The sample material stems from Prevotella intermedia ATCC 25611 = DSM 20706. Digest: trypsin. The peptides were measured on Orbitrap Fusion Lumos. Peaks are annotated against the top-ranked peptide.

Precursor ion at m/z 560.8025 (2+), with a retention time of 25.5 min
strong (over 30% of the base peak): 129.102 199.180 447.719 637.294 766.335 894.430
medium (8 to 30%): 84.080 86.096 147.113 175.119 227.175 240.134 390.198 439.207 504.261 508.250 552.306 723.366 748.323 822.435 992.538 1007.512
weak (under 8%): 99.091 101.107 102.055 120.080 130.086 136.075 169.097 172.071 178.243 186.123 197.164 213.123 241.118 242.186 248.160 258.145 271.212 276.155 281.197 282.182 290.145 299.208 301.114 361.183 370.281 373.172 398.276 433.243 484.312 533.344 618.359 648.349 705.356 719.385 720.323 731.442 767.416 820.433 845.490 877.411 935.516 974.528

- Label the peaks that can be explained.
  immonium K-NH3: 84.08
immonium L/I: 86.10
immonium K: 101.11
immonium E: 102.06
immonium F: 120.08
y1+: 175.12
a2+: 199.18
b2+: 227.18
internal KE-H2O: 240.13
internal IK: 242.19
internal KE: 258.15
y2+: 290.15
y3+: 361.18
y7-NH3++: 439.21
y7++: 447.72
b4+: 484.31
y8++: 504.26
y4+: 508.25
y5+: 637.29
y6-H2O+: 748.32
y6+: 766.34
y7-NH3+: 877.41
y7+: 894.43
y8+: 1007.51

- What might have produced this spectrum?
  LIKEEFADR
Certainty: 99%
Probable co-eluting peptide: KGIVYGINEK (2+), giving y1+ 147.11, b2+ 186.12, y2+ 276.16, b3+ 299.21, y3+ 390.20, b4+ 398.28, b6+ 618.36, y6+ 723.37, b7+ 731.44, y7+ 822.44, b8+ 845.49, y8+ 935.52, b9+ 974.53, y9+ 992.54